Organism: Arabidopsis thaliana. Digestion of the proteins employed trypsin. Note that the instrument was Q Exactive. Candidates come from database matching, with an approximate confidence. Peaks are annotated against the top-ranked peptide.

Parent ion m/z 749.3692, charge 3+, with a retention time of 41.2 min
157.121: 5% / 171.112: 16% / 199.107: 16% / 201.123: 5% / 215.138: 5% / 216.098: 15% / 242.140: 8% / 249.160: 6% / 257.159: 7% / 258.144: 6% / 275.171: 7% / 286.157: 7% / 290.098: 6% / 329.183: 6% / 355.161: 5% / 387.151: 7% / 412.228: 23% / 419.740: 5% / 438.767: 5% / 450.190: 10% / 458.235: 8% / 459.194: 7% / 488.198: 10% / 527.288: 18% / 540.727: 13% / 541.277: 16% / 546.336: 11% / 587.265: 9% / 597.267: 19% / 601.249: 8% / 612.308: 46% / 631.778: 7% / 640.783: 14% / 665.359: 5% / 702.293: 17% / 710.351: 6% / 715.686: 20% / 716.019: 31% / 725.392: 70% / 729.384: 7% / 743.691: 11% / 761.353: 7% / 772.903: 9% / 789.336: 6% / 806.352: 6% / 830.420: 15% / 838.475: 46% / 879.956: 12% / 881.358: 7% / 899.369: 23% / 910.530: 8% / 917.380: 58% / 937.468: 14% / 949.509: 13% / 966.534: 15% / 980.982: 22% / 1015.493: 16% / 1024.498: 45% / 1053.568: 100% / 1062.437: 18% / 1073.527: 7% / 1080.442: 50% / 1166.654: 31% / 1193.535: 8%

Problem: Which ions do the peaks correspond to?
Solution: y_2 +QK at 275.171 | y_3 +H at 412.228 | y_4 +E at 541.277 | y_5 +A at 612.308 | y_6 +L at 725.392 | y_7 +L at 838.475 | y_7^2 at 419.740 | y_8 +Q at 966.534 | y_9 +S at 1053.568 | y_9^2 at 527.288 | y_10 +I at 1166.654 | y_11^2 +Y at 665.359 | y_12^2 +Q at 729.384 | y_13^2 +S at 772.903 | y_14^2 +D at 830.420 | y_15^2 +V at 879.956 | y_16^2 +D at 937.468 | y_17^2 +S at 980.982 | y_18^2 +S at 1024.498 | y_19^3 +P at 715.686 | b_2 +TP at 199.107 | b_5 +SSD at 488.198 | b_6 +V at 587.265 | b_7 +D at 702.293 | b_9 +SQ at 917.380 | b_10 +Y at 1080.442 | b_11 +I at 1193.535 | y_2-H2O at 257.159 | y_8-NH3 at 949.509 | y_18-H2O^2 at 1015.493 | b_4-H2O at 355.161 | b_9-H2O at 899.369 | b_10-H2O at 1062.437 | a_2 at 171.112 | a_3 at 258.144 | precursor-NH3^3 at 743.691 | internal-IS at 201.123 | internal-SQ at 216.098 | internal-SSD at 290.098 | internal-ISQ at 329.183 | internal-PSSD at 387.151 | internal-PSSDVD at 601.249 | y_19^3+i at 716.019

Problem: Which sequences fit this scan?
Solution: {"TPSSDVDSQYISQLLAEHQK": "95%"}